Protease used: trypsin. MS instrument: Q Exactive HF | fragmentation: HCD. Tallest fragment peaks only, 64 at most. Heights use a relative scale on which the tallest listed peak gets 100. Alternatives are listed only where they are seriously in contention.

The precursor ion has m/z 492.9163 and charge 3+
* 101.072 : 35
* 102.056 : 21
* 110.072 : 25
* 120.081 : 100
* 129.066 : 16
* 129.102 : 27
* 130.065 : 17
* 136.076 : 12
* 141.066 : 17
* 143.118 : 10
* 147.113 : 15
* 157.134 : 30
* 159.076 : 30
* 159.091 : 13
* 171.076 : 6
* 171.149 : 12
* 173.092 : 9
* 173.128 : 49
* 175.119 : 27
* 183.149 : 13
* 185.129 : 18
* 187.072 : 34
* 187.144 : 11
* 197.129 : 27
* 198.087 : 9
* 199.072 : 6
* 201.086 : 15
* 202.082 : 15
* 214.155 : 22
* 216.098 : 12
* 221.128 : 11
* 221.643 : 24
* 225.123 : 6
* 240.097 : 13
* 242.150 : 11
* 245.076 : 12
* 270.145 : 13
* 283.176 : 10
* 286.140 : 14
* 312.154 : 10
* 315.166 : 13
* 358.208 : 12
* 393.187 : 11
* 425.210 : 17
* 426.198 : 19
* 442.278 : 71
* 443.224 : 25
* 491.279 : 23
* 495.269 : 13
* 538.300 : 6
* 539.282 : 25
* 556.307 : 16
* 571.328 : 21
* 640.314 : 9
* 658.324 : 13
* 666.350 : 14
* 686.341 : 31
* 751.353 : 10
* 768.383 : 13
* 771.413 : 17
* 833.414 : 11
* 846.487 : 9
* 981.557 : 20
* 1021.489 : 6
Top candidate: GEVVASTFDEPAVR
Reliability: 0.99
Modifications: none
Chemical formula: C64H101N17O23
Intensity explained: 31%
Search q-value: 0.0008
Neutral mass: 1475.727 Da
What each peak is: 102.056 immonium E; 120.081 immonium F; 159.076 a2; 175.119 y1; 187.072 b2; 221.643 y4^2; 286.140 b3; 442.278 y4; 686.341 y6; 833.414 y7; 1021.489 y9